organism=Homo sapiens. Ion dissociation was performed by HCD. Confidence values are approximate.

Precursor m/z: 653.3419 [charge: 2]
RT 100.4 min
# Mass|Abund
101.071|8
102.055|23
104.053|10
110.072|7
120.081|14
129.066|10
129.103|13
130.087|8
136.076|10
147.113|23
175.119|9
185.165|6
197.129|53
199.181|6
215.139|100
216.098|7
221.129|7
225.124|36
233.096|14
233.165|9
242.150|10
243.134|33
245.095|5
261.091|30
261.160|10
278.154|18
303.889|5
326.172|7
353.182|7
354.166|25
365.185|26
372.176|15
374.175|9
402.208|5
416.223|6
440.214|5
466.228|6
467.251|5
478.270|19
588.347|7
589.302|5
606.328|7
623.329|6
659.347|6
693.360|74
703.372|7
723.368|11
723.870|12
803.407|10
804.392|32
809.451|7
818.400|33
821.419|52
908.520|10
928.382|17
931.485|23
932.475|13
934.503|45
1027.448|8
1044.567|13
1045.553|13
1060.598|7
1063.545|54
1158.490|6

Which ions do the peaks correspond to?
a2 215.14, y6 693.36, y9 1063.55, y7 821.42, y8 934.50, b2-H2O 225.12, b2 243.13, y7-NH3 804.39, y3 365.19, b3-H2O 354.17, y1 147.11, a1 102.06, y4 478.27, y2 278.15, b3 372.18, y1-H2O 129.10, internal LQ 242.15, imm M 104.05, y7-H2O 803.41, y1-NH3 130.09, imm Q 101.07, y5 606.33, internal QS 216.10, b4-H2O 467.25, y7-H2O^2 402.21, y5-NH3 589.30

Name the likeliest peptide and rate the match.
EIELQSQLSMK
Est. probability: 0.99